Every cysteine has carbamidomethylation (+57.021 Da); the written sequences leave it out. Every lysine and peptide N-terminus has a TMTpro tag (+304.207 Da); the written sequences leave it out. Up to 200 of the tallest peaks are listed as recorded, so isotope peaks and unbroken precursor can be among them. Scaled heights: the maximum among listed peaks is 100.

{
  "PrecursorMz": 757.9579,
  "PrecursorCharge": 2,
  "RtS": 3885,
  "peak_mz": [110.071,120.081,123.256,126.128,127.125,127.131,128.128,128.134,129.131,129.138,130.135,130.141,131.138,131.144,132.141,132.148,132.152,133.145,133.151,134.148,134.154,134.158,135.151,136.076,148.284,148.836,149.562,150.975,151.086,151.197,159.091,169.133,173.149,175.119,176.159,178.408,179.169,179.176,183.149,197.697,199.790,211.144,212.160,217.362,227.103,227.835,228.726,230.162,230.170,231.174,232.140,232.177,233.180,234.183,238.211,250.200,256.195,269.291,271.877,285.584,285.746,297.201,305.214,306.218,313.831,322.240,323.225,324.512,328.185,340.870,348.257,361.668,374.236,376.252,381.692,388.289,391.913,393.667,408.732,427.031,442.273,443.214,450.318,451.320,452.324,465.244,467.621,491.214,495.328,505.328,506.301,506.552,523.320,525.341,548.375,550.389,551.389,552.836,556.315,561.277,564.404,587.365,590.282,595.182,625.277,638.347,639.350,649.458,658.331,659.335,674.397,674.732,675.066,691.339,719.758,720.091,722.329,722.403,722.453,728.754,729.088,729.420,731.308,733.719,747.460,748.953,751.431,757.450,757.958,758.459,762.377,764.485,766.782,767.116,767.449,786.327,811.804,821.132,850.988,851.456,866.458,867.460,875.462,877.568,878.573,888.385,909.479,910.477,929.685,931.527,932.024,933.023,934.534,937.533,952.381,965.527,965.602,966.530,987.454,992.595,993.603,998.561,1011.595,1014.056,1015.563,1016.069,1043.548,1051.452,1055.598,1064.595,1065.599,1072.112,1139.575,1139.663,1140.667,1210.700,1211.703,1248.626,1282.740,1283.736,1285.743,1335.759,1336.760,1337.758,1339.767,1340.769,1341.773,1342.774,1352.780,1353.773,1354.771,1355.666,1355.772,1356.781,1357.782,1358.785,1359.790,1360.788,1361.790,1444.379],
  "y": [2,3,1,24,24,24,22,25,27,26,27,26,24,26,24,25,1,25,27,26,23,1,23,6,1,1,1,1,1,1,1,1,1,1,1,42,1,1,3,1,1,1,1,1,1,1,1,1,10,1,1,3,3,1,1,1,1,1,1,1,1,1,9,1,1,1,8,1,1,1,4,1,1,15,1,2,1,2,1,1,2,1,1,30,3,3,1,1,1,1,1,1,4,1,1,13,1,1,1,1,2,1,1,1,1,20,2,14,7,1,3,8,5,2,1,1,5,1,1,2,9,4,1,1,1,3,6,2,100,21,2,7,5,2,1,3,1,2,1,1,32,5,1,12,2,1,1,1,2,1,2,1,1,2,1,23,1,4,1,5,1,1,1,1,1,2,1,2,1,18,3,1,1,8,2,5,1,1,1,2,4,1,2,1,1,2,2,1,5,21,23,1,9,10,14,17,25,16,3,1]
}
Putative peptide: AFDLDVVK [confident, 99%]
Monoisotopic mass: 1513.9001 Da; Explained intensity: 67%; Bond coverage: 7 of 7; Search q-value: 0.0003; From protein: Splicing factor 3A subunit 1 (SF3A1, Q15459); Position in protein: 161-168; Protein's organism: Homo sapiens; Observed mass: 1513.901 Da; Residues the ladder does not order: none
Annotation: 451.320 y1 | 550.389 y2 | 649.458 y3 | 764.485 y4 | 877.568 y5 | 992.595 y6 | 1139.663 y7 | 376.252 b1 | 523.320 b2 | 638.347 b3 | 751.431 b4 | 866.458 b5 | 965.527 b6 | 1064.595 b7 | 747.460 y4-NH3 | 374.236 y4-NH3 2+ | 348.257 a1 | 495.328 a2 | 937.533 a6 | 748.953 precursor-H2O 2+ | 757.958 precursor 2+ | 328.185 int. LDV | 443.214 int. DLDV | 491.214 int. FDLD | 120.081 Imm-F | 305.214 cleaved tag | 126.128 tag reporter | 127.125 tag reporter | 127.131 tag reporter | 128.128 tag reporter | 128.134 tag reporter | 129.131 tag reporter | 129.138 tag reporter | 130.135 tag reporter | 130.141 tag reporter | 131.138 tag reporter | 131.144 tag reporter | 132.141 tag reporter | 132.148 tag reporter | 132.152 tag reporter | 133.145 tag reporter | 133.151 tag reporter | 134.148 tag reporter | 134.154 tag reporter | 134.158 tag reporter | 135.151 tag reporter | 306.218 cleaved tag iso1 | 452.324 y1 iso1 | 551.389 y2 iso1 | 639.350 b3 iso1 | 758.459 precursor 2+ iso1 | 867.460 b5 iso1 | 878.573 y5 iso1 | 966.530 b6 iso1 | 993.603 y6 iso1 | 1065.599 b7 iso1 | 1140.667 y7 iso1

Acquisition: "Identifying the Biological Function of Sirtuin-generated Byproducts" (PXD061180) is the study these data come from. Sample from Homo sapiens. Conditions of this sample: strain: HCT116; material: cell lysate; extract: soluble fraction after 48-58 °C heat gradient; multiplexed treatments: water control, O-acetyl-ADP-ribose, ADP-ribose, nicotinamide, NAD, AMP (1 mM each). Digestion enzyme: trypsin. Spectra were acquired by HCD fragmentation; the instrument was Orbitrap Fusion Lumos.